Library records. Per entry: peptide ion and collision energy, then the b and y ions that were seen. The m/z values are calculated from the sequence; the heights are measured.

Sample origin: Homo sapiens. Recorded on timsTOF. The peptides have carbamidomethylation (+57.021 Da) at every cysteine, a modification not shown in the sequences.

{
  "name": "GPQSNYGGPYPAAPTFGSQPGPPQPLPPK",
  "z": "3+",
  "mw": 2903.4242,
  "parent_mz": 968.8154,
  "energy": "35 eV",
  "mz": [341.218,437.263,514.300,551.355,578.330,647.278,822.941,873.519,1021.437,1027.594,1260.564],
  "i": [507,307,999,242,522,184,373,230,430,503,161],
  "label": ["y3","y8(2+)","y10(2+)","y5","y11(2+)","b6","y16(2+)","y8","b10","y10","b13"]
}

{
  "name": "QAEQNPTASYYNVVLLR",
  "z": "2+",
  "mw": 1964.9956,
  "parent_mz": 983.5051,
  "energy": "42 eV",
  "mz": [288.203,401.287,457.204,500.355,571.247,599.424,668.300,769.348,840.385,876.530,927.417,1039.594,1126.625,1367.586,1395.763,1509.806,1637.865],
  "i": [938,869,999,530,565,834,756,721,356,973,521,278,886,382,539,452,287],
  "label": ["y2","y3","b4","y4","b5","y5","b6","b7","b8","y7","b9","y8","y9","b12","y12","y13","y14"]
}

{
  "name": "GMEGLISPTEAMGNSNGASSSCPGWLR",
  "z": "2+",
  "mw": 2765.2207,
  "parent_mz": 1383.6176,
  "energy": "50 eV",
  "mz": [601.301,688.333,875.419,886.434,962.451,1086.514,1177.542,1291.585],
  "i": [804,921,779,999,661,714,765,661],
  "label": ["b6","b7","y7","b9","y8","b11","y11","y12"]
}

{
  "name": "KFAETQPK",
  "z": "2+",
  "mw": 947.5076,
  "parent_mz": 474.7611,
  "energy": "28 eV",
  "mz": [244.166,473.272,476.250,577.298,602.314,673.352,705.357,802.409,820.420],
  "i": [435,494,494,200,417,999,605,394,588],
  "label": ["y2","y4","b4","b5","y5","y6","b6","b7","y7"]
}

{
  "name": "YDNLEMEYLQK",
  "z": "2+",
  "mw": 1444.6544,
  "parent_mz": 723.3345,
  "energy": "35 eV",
  "mz": [275.171,279.098,388.255,393.140,506.225,551.319,635.267,680.361,766.308,811.402,895.350,940.444,1053.529,1058.414,1167.571,1171.498,1282.598,1299.556],
  "i": [146,394,293,496,390,293,131,552,300,999,113,544,334,293,131,372,248,135],
  "label": ["y2","b2","y3","b3","b4","y4","b5","y5","b6","y6","b7","y7","y8","b8","y9","b9","y10","b10"]
}